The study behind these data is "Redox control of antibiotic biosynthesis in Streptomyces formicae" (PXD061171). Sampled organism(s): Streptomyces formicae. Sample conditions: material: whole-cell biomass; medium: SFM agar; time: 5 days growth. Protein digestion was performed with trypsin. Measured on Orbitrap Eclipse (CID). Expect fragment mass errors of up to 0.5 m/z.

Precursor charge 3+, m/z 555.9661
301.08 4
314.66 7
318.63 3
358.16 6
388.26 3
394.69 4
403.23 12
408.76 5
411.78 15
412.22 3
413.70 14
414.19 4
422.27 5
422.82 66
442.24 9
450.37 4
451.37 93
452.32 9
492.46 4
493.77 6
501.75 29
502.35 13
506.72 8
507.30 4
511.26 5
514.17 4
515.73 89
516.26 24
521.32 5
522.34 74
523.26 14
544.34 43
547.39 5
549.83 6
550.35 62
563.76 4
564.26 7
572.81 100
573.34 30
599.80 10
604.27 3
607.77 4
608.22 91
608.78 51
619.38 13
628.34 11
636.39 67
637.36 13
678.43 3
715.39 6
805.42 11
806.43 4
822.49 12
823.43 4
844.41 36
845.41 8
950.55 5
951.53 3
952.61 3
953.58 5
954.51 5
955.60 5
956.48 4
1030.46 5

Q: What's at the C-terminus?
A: Lysine, K.

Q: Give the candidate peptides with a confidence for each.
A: (tmtpro)-HGESEWNAK(tmtpro), 0.99

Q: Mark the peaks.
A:
- 451.37: y1 +K(tmtpro)
- 522.34: y2 +A
- 636.39: y3 +N
- 822.49: y4 +W
- 411.78: y4++
- 442.24: b1 +(tmtpro)-H
- 628.34: b3 +GE
- 314.66: b3++
- 715.39: b4 +S
- 358.16: b4++
- 844.41: b5 +E
- 422.82: b5++
- 1030.46: b6 +W
- 515.73: b6++
- 572.81: b7++ +N
- 608.22: b8++ +A
- 619.38: y3-NH3
- 805.42: y4-NH3
- 413.70: b5-H2O++
- 550.35: prec-H2O+++
- 452.32: y1 iso1
- 523.26: y2 iso1
- 637.36: y3 iso1
- 806.43: y4-NH3 iso1
- 823.43: y4 iso1
- 845.41: b5 iso1

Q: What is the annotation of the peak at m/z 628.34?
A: m/z 628.34 is due to b3, that is, the first 3 residues (HGE), charge 1+.

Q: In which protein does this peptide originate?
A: 2,3-bisphosphoglycerate-dependent phosphoglycerate mutase (gpmA, A0ABY3WYS1), residues 13 to 21.

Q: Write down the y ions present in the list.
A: y1, y2, y3 and y4.